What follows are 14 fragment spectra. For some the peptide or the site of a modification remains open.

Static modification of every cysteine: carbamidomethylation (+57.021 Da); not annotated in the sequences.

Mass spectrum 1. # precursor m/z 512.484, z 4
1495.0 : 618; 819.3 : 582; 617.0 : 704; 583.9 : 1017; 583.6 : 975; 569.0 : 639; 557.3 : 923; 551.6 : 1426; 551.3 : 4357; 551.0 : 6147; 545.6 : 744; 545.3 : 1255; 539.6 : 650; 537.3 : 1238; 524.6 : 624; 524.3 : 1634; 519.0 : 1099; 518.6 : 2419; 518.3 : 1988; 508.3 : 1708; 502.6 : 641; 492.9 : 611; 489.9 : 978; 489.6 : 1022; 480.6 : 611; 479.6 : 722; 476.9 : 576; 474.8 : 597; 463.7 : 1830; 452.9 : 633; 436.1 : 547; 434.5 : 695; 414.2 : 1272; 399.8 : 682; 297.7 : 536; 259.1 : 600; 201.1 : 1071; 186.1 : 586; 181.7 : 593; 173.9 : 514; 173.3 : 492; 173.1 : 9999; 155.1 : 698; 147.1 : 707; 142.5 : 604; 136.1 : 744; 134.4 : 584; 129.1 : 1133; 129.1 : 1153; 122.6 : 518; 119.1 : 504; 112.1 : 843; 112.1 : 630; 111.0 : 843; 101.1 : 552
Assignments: none made
Assignment: not identified

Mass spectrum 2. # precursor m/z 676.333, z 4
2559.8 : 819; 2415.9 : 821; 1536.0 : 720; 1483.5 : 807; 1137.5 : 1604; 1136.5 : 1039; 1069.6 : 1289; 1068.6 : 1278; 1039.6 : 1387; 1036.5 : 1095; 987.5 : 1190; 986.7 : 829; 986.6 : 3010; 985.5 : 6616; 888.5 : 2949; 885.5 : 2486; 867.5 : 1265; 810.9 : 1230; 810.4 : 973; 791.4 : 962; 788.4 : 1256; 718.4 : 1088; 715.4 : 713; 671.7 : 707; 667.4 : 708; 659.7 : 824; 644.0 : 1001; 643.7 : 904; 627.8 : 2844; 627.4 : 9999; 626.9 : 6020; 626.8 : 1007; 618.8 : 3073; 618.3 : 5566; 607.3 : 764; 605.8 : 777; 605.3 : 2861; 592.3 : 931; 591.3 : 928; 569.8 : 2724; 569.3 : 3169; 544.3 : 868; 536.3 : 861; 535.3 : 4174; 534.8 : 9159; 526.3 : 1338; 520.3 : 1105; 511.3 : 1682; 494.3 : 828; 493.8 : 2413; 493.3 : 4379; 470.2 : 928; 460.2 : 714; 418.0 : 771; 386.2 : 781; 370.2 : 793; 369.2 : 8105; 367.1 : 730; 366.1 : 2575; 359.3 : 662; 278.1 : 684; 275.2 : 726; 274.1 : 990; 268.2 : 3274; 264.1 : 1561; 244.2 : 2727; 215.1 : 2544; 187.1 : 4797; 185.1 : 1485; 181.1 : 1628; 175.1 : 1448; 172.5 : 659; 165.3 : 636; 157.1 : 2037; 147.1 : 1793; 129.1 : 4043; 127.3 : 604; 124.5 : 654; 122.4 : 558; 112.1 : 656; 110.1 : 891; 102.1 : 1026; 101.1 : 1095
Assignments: none made
Assignment: unidentified

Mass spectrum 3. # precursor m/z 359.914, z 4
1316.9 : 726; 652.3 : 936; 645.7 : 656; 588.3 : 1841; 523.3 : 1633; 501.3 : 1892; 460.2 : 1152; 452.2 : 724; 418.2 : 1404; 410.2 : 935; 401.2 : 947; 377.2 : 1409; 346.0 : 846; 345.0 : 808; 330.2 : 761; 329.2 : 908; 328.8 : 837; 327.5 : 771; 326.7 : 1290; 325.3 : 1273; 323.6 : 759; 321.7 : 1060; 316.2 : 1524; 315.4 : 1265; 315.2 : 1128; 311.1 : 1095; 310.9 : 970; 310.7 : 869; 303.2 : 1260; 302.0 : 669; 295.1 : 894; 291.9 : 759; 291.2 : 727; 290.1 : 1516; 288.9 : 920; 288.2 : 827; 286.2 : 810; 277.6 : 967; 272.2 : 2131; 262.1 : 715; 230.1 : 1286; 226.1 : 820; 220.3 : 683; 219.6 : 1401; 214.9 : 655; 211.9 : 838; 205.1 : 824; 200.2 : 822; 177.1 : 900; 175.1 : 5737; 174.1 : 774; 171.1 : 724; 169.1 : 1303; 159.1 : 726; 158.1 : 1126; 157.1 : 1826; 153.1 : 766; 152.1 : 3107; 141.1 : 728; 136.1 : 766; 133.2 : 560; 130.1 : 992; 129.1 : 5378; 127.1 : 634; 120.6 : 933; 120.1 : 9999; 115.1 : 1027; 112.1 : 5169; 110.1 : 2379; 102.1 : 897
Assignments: {"y1": 175.1, "y3": 377.2, "y6^2": 311.1, "y11^2": 645.7, "y1-H2O": 157.1, "b2-H2O": 286.2, "b4-H2O": 501.3, "b5-H3PO4": 588.3, "imm(F)": 120.1}
Assignment: FRKSS(ph)MADGTTR
Estimated confidence: 0.35
Other candidates: FRKSSMADGT(ph)TR (prob. 0.25); FRKSSMADGTT(ph)R (prob. 0.20); FRKS(ph)SMADGTTR (prob. 0.15)
Localization is not certain.

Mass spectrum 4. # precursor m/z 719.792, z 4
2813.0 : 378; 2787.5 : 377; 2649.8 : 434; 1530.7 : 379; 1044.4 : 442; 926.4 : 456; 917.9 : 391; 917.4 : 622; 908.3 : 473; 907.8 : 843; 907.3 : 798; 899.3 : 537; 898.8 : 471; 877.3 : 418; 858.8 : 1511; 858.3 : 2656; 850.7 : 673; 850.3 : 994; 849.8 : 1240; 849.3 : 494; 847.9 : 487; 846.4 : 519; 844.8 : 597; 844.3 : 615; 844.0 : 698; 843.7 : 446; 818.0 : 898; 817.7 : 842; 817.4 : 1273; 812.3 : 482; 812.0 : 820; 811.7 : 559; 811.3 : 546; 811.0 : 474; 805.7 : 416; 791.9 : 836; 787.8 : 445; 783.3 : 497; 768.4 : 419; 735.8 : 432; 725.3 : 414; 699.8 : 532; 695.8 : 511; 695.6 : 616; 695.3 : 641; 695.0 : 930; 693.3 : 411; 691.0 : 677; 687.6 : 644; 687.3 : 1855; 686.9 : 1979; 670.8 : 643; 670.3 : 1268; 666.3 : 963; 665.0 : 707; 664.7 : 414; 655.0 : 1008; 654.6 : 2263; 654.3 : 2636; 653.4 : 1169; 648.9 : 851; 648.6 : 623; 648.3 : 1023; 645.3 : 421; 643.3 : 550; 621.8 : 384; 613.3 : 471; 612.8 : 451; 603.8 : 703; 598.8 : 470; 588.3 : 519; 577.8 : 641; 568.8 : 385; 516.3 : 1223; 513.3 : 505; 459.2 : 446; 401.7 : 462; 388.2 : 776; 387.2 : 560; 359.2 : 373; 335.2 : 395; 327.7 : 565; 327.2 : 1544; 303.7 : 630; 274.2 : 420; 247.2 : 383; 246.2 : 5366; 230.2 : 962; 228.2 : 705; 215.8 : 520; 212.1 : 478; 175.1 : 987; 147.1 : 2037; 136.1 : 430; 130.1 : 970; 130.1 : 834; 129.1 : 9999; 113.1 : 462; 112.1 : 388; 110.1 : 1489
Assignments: none made
Assignment: unidentified

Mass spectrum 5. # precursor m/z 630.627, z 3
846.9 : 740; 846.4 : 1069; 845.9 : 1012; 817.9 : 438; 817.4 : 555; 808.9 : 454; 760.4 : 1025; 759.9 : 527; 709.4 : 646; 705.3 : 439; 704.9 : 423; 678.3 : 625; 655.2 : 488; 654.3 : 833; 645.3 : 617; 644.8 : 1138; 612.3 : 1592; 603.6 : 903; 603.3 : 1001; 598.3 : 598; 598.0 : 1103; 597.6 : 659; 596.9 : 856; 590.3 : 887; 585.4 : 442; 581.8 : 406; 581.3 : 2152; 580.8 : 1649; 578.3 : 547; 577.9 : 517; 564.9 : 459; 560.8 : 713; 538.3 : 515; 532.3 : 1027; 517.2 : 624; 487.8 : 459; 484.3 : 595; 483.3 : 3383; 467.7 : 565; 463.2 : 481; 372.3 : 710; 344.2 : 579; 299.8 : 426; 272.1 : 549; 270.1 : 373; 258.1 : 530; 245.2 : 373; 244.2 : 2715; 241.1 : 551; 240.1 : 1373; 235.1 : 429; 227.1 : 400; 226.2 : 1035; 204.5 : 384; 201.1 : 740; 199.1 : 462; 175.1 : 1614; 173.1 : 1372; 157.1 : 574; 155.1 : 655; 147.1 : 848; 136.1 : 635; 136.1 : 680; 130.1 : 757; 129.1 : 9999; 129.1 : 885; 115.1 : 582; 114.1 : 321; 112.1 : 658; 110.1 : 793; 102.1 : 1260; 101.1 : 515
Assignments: {"y1": 147.1, "y4": 590.3, "y6": 760.4, "b2": 157.1, "b8^2": 487.8, "y11-H3PO4^2": 704.9, "a2 or y1-H2O": 129.1, "prec-H3PO4^3": 598.0, "imm(Y)": 136.1}
Assignment: GVKVYT(ph)MDRGLISY(ph)K
Estimated confidence: 0.50
Other candidates: GVKVY(ph)TMDRGLISY(ph)K (prob. 0.30); GVKVY(ph)TMDRGLIS(ph)YK (prob. 0.10); GVKVYT(ph)MDRGLIS(ph)YK (prob. 0.05)
Localization is not certain.

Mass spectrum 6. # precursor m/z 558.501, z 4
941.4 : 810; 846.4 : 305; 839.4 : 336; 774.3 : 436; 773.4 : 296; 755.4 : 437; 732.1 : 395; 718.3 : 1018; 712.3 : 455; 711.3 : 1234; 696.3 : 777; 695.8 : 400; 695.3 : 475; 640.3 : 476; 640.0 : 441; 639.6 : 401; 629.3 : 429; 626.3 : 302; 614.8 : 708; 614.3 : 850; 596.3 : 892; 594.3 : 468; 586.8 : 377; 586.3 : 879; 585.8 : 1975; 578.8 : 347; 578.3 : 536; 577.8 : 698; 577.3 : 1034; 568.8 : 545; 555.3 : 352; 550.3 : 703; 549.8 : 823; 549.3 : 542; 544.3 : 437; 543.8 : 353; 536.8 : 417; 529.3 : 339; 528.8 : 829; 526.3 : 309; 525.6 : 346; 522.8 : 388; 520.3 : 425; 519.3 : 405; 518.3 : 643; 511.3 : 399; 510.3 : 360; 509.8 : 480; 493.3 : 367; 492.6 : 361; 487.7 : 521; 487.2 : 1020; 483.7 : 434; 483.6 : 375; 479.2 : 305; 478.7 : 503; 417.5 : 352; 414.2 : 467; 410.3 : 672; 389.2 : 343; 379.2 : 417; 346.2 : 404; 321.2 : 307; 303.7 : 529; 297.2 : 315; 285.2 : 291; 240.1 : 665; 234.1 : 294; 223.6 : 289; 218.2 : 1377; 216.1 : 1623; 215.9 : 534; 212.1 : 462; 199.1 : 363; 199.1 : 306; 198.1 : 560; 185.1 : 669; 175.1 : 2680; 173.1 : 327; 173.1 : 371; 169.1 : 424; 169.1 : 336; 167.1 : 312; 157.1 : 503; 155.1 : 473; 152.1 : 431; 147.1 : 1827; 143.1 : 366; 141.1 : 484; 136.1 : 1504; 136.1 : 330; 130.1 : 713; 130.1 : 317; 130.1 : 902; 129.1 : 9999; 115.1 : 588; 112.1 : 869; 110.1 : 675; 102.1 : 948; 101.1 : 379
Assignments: none made
Assignment: none found

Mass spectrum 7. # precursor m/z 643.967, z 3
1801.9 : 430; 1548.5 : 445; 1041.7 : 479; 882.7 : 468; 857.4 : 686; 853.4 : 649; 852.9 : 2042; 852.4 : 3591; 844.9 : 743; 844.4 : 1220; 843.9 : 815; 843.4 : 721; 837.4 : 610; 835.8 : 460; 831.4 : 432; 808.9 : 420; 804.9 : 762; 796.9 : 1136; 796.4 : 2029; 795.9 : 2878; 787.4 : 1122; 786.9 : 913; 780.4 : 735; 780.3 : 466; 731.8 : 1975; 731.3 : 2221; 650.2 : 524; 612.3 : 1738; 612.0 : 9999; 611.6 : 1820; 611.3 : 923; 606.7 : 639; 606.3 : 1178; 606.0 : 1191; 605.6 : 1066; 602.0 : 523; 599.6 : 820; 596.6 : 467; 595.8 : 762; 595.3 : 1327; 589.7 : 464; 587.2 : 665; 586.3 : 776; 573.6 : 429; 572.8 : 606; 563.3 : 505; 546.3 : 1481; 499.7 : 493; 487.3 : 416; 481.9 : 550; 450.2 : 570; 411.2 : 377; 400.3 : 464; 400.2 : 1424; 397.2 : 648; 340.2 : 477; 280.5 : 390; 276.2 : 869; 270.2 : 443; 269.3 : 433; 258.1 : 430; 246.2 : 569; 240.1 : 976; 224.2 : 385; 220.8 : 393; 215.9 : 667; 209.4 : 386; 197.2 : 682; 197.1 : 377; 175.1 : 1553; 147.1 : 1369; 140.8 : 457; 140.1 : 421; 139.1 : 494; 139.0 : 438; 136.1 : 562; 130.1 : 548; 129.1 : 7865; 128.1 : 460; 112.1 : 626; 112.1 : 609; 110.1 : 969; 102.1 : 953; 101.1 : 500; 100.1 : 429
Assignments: {"y1": 147.1, "y15": 1801.9, "b6^2": 397.2, "b10^2": 586.3, "y1-H2O": 129.1, "y5-H3PO4": 546.3, "y11-H3PO4^2": 602.0, "y13-H3PO4^2": 731.8, "y14-H3PO4^2": 795.9, "y15-H3PO4^2": 852.4, "b2-H2O": 224.2, "b5-H2O": 612.3, "b14-H3PO4^2": 786.9, "b15-H3PO4^2": 843.9, "a1": 101.1, "b15^3 or y15-H2O^3": 595.3, "prec-H3PO4^3": 611.6, "imm(Y)": 136.1}
Assignment: KLKLFYGM(ox)SSDT(ph)AMNK
Estimated confidence: 0.85
Other candidates: KLKLFYGM(ox)SS(ph)DTAMNK (prob. 0.05); KLKLFYGM(ox)S(ph)SDTAMNK (prob. 0.05)
Localization is not certain.

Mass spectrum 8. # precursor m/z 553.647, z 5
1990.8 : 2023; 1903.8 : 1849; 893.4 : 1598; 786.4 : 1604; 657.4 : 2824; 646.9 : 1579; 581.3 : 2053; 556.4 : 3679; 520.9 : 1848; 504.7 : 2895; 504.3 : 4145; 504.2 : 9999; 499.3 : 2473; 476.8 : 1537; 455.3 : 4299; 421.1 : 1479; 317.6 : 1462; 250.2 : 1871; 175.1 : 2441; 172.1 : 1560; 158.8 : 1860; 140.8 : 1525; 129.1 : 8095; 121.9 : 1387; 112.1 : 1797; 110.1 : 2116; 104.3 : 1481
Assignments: none made
Assignment: no peptide assigned

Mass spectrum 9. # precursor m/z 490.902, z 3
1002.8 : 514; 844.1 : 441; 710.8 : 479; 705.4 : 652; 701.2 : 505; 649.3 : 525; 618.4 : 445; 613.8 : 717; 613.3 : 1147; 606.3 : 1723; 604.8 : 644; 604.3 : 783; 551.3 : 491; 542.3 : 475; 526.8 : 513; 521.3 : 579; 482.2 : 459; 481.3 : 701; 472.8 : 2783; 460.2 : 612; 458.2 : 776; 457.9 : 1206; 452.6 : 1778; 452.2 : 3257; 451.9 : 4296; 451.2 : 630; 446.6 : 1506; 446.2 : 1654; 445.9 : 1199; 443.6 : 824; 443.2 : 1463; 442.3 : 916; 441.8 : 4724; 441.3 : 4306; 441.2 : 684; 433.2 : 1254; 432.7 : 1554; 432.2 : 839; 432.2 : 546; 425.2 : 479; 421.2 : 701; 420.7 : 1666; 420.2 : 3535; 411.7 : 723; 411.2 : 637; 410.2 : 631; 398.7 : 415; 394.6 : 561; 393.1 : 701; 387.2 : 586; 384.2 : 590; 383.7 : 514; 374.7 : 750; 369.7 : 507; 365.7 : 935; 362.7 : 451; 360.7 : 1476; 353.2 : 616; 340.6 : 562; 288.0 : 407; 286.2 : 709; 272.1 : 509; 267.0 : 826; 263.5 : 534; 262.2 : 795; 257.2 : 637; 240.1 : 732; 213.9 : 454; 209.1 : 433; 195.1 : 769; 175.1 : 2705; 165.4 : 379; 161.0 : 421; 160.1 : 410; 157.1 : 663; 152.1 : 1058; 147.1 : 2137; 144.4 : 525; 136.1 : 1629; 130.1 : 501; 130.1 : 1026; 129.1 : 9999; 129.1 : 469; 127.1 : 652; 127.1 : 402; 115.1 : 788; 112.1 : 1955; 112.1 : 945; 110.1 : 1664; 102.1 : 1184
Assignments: {"y1": 175.1, "y2": 262.2, "y9^2": 452.2, "y8-H2O^2": 365.7, "a1": 129.1}
Assignment: RRSS(ph)RPGSASSSR
Estimated confidence: 0.20
Other candidates: RRS(ph)SRPGSASSSR (prob. 0.20); RRSSRPGSASS(ph)SR (prob. 0.10); RRSSRPGSAS(ph)SSR (prob. 0.05)
Localization is not certain.

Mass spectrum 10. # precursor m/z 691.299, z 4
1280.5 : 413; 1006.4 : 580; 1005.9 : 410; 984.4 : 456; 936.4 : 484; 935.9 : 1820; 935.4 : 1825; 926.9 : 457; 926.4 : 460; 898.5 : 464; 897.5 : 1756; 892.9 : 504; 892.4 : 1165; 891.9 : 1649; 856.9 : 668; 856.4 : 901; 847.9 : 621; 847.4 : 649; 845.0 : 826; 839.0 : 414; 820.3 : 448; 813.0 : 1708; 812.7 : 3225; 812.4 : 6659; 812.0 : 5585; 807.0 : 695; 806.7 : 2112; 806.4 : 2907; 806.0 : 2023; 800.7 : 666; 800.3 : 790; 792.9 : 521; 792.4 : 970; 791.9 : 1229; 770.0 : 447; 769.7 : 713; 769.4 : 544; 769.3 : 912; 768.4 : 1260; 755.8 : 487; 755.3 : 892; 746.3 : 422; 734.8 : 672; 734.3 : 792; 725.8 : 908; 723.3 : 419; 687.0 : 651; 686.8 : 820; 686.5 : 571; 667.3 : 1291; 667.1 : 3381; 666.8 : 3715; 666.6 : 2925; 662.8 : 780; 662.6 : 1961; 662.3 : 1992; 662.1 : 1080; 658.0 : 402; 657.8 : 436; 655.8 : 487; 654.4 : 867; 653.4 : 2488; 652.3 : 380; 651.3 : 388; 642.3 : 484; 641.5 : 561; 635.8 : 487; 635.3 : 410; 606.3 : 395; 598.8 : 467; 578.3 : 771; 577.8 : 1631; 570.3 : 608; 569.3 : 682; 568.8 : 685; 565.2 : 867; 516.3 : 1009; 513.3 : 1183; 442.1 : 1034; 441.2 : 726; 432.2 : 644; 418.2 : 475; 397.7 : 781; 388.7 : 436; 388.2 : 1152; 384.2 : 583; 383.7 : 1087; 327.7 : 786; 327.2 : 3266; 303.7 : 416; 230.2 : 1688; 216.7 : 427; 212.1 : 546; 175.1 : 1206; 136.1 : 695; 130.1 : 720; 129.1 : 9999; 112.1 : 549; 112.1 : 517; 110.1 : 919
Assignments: none made
Assignment: no reliable match

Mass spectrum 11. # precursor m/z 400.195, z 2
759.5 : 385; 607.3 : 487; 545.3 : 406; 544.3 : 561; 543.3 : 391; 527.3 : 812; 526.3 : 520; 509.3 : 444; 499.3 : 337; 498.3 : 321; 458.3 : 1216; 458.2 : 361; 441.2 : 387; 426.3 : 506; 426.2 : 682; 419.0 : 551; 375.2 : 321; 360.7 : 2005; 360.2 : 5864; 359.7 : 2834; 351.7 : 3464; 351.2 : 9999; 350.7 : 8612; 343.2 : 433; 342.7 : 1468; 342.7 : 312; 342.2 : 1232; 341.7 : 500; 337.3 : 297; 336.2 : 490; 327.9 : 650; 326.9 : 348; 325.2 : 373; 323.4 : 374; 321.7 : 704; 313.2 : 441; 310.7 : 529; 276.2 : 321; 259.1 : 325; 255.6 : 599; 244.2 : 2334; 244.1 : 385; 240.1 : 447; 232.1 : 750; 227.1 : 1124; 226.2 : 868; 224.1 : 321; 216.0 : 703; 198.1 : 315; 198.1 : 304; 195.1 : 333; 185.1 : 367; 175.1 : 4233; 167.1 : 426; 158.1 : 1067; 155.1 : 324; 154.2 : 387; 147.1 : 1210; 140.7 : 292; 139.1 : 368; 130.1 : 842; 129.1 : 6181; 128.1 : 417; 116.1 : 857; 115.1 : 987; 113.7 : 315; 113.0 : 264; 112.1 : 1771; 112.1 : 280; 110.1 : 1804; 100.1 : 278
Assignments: {"y1": 175.1, "y2": 342.2, "y5": 543.3, "b5": 458.3, "y1-NH3": 158.1, "y2-H3PO4": 244.2, "b2-NH3": 240.1, "b5-NH3": 441.2, "b6-H3PO4": 527.3, "b6-H2O": 607.3, "prec-H3PO4^2": 351.2}
Assignment: KKGGSS(ph)R
Estimated confidence: 0.95

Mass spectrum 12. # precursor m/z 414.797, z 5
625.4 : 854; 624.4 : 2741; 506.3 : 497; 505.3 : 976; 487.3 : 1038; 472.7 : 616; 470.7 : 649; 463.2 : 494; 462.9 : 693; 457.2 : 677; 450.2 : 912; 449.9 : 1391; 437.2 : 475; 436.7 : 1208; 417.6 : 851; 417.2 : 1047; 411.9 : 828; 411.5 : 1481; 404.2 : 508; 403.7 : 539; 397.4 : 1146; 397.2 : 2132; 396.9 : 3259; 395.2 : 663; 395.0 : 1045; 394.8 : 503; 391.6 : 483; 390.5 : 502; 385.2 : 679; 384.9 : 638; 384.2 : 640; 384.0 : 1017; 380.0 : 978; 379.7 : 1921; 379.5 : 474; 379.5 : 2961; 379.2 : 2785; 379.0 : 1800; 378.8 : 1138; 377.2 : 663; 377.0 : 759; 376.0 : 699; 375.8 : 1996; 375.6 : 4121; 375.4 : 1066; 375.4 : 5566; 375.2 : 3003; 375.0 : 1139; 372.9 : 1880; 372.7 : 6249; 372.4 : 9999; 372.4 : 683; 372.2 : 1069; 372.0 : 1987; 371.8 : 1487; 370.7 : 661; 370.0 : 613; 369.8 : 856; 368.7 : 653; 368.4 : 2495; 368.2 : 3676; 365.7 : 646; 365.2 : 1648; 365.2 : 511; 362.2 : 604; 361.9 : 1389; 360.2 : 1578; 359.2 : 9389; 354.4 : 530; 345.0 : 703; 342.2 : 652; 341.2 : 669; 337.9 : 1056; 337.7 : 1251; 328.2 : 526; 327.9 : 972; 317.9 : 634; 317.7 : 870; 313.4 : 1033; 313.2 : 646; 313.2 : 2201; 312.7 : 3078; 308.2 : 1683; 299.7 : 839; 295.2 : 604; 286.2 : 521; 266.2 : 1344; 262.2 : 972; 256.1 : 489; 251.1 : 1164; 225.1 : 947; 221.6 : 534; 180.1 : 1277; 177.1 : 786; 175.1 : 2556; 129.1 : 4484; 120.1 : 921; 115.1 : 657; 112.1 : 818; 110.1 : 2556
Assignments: none made
Assignment: no reliable match

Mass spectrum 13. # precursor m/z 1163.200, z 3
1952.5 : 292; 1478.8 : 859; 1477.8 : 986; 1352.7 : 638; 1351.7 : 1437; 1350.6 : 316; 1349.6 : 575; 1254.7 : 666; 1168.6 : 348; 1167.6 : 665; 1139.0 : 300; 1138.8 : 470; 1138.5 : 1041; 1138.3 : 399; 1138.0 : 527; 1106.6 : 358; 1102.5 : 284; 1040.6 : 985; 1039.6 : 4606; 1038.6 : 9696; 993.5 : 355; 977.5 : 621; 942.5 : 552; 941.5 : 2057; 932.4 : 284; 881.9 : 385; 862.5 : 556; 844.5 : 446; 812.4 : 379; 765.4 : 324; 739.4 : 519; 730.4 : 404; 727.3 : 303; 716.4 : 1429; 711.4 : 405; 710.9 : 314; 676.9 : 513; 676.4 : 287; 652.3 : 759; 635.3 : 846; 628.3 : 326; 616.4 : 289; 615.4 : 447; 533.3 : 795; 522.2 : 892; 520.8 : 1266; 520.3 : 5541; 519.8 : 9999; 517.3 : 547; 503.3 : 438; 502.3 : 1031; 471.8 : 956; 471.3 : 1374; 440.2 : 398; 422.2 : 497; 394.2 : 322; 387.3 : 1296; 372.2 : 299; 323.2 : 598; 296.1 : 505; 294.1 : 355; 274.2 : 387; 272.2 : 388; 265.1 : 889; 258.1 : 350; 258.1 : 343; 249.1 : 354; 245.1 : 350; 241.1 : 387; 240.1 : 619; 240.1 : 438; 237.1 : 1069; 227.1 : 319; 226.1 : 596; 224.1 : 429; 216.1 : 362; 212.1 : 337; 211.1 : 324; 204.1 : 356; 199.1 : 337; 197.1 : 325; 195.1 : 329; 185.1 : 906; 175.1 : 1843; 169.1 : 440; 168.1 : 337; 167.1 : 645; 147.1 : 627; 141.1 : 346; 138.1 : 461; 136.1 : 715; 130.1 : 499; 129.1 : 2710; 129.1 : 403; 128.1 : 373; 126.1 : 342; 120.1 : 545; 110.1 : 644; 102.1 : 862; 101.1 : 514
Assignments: none made
Assignment: none found

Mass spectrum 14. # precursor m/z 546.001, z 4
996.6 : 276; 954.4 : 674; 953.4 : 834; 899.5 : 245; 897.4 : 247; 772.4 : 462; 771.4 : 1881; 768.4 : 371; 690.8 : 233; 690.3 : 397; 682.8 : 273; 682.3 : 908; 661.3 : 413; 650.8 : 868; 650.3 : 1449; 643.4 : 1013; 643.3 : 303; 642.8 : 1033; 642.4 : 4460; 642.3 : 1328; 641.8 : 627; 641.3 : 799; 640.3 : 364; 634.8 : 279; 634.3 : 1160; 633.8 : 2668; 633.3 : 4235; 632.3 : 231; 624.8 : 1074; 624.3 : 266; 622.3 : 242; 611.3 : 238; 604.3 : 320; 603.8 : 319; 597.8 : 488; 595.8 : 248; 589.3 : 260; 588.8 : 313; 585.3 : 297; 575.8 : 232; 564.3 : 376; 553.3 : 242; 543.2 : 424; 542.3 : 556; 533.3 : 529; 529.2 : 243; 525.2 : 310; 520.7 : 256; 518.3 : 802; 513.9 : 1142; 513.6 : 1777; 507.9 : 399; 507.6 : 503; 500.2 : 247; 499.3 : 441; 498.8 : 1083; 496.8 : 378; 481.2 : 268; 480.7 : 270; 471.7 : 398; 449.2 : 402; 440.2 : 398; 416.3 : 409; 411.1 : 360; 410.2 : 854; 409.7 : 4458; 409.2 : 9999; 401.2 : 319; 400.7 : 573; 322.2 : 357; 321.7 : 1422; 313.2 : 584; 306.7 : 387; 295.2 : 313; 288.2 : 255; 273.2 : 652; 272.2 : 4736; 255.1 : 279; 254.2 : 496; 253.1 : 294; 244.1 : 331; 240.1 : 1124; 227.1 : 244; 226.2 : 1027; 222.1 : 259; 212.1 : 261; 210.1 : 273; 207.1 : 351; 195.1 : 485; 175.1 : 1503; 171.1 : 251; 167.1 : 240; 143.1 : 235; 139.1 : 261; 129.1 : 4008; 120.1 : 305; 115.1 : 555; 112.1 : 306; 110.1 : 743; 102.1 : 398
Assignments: {"y1": 175.1, "y5": 641.3, "b2": 171.1, "b7": 899.5, "y2-H3PO4": 244.1, "a2": 143.1, "y5-H3PO4^2 or b4^2": 272.2, "y6-H3PO4 or y11^2": 642.3}
Assignment: AVY(ph)ENELVATRDVKNGS(ph)R
Estimated confidence: 0.80
Other candidates: AVYENELVAT(ph)RDVKNGS(ph)R (prob. 0.15)
Localization is not certain.

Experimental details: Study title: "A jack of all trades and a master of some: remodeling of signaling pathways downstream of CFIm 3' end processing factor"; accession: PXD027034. Organism of origin: Homo sapiens. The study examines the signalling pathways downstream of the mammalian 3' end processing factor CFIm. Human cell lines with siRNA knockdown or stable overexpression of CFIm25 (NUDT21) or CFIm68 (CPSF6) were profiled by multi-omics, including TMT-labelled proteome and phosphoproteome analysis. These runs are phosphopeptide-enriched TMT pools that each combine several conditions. Recorded on Q Exactive HF. MS2 resolution: low (0.5 m/z tolerance).